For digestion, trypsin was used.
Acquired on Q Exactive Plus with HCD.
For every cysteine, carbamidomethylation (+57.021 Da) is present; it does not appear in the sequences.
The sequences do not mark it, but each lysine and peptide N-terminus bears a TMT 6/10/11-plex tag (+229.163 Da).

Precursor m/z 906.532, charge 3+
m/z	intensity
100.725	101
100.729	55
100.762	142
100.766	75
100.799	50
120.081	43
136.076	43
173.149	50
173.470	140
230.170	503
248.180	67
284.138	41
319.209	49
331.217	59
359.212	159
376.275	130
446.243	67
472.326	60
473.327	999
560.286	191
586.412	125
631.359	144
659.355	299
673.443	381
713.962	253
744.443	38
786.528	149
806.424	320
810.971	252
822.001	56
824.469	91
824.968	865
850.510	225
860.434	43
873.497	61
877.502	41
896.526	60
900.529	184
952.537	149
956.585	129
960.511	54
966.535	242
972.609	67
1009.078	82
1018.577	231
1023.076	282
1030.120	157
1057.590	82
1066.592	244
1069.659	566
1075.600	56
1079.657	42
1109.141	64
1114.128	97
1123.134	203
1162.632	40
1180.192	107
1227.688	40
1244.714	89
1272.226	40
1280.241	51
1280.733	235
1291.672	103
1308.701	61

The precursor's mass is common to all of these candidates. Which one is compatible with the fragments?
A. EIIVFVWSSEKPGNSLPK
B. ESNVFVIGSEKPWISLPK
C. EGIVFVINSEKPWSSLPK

B. Matches among the b and y ions: 9 for A, 29 for B and 9 for C.

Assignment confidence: high
Identified fragments:
- 376.275: y1
- 473.327: y2
- 586.412: y3
- 673.443: y4
- 786.528: y5
- 972.609: y6
- 1069.659: y7
- 713.962: y8^2
- 822.001: y10^2
- 850.510: y11^2
- 956.585: y13^2
- 1030.120: y14^2
- 1079.657: y15^2
- 1180.192: y17^2
- 359.212: b1
- 446.243: b2
- 560.286: b3
- 659.355: b4
- 806.424: b5
- 1018.577: b7
- 1075.600: b8
- 1162.632: b9
- 1291.672: b10
- 824.968: b11^2
- 873.497: b12^2
- 966.535: b13^2
- 1023.076: b14^2
- 1066.592: b15^2
- 1123.134: b16^2
- 1057.590: b8-H2O
- 1114.128: b16-H2O^2
- 331.217: a1
- 631.359: a4
- 900.529: prec-H2O^3
- 284.138: int. PW
- 120.081: immonium F
- 230.170: cleaved tag